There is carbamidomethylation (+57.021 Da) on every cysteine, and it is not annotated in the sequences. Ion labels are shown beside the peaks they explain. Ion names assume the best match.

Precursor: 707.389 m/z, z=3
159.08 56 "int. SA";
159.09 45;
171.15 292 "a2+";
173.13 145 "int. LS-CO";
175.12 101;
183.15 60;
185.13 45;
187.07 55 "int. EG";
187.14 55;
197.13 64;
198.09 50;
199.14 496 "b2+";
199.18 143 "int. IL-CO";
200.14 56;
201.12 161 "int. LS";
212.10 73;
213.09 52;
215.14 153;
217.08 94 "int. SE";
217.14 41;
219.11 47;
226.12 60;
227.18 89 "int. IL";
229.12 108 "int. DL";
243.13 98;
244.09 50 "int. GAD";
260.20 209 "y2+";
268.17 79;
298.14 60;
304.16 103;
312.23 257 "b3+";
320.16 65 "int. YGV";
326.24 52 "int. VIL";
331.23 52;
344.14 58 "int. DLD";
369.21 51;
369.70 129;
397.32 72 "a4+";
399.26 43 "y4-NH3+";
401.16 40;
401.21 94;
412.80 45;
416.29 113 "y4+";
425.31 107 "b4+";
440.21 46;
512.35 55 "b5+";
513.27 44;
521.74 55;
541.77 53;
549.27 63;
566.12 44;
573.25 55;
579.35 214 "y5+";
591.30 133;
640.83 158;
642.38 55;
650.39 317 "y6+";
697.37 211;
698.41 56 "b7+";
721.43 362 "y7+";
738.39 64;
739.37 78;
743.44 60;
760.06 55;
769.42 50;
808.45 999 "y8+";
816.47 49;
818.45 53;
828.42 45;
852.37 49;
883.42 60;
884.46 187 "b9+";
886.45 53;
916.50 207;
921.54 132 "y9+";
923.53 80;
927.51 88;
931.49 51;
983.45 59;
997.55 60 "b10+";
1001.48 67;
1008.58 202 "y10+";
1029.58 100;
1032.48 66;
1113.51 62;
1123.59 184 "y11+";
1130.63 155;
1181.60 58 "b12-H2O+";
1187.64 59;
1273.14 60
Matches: {"VVILSEGADLDSLSAAYGVLK": 0.99}
Modified residues: none
Theoretical neutral mass: 2119.1413 Da
Intensity explained: 56%
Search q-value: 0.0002
Measured neutral mass: 2119.145 Da
Residues whose order the peaks leave open: E6-G7, A8-D9, G18-V19, L20-K21

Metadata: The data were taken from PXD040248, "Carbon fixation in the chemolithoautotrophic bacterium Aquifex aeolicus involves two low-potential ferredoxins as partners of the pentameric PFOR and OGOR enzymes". The sample comes from Aquifex aeolicus. Peptides were generated by digestion with trypsin. MS2 spectra: HCD, acquired on Q Exactive.